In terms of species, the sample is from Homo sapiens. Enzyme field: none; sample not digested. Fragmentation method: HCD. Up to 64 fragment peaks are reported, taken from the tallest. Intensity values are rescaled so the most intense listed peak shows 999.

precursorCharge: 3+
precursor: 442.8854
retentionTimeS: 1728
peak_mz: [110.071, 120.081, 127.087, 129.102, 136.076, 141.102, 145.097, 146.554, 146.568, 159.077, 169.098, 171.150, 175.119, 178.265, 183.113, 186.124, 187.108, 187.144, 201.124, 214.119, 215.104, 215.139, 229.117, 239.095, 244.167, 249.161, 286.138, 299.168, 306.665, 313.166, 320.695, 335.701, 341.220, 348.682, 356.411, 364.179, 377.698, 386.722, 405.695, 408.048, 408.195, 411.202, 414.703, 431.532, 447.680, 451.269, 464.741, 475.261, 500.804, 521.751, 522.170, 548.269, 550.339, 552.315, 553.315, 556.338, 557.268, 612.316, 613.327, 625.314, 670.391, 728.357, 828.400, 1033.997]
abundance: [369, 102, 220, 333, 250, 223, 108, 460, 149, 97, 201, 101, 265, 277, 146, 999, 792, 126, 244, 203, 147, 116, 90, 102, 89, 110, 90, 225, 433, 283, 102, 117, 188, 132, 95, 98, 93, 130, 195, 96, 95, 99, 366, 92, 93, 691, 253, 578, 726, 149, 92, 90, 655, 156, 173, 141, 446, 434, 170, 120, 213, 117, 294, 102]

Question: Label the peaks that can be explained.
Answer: {"y1 +R": 175.119, "y5": 475.261, "y6 +H": 612.316, "y6^2": 306.665, "y7^2 +D": 364.179, "y8 +T": 828.400, "y8^2": 414.703, "y10^2 +DV": 521.751, "y11^2 +A": 557.268, "b2 +NV": 214.119, "y8-H2O^2": 405.695, "y11-H2O^2": 548.269, "a2": 186.124, "internal VAD": 286.138, "imm. H": 110.071}

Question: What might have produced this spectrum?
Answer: NVADVTDHGTAAR
Certainty: 99%
Could also be: -

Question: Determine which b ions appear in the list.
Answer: b2.

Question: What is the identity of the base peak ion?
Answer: You are looking at a2 at m/z 186.124, which corresponds to the first 2 residues (NV), charge 1+, minus CO.

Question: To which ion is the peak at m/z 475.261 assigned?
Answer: The annotation at m/z 475.261 is y5, which stands for the last 5 residues (GTAAR), charge 1+.

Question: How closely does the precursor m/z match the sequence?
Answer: The m/z should be 442.8847 in theory, so the error is +1.5 ppm.